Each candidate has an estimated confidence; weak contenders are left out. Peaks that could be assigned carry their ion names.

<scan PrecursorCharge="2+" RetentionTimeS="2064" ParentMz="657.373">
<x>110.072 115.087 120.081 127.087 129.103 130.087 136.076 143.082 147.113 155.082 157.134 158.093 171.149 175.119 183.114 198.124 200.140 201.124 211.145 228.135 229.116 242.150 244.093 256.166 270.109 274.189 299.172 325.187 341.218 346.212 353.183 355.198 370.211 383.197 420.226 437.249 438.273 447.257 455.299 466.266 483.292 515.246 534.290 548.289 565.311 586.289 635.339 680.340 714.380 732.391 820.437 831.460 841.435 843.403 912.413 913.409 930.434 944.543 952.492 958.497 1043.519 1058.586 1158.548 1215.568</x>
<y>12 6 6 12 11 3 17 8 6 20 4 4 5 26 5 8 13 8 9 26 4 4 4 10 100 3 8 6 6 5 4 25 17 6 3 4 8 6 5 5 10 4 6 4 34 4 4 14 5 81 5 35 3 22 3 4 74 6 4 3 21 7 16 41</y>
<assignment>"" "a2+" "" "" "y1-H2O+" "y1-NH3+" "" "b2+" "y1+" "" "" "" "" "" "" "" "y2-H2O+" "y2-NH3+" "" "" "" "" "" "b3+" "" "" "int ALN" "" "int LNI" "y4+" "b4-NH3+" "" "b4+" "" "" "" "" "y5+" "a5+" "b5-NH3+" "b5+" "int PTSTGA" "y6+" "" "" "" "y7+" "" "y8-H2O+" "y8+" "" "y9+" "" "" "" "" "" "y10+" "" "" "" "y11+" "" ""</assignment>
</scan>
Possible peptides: {"AALNIVPTSTGAAK": 0.99}
Elemental formula: C57H100N16O19
Share of listed intensity explained: 33%
Backbone bonds with an ion: 10 of 13
Termini: one end was not made by the enzyme
Residues whose order the peaks leave open: G11-A13

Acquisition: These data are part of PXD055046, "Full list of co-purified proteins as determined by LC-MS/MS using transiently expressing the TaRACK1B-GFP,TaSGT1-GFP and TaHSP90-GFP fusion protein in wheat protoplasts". The sample under study is from Triticum aestivum. Sample details: material: protoplasts; genotype: transient expression of TaSGT1-GFP; treatment: bait TaSGT1-GFP; time: 16 h after transfection; extract: immunoprecipitation eluate. Digest: trypsin. Fragmentation used: HCD.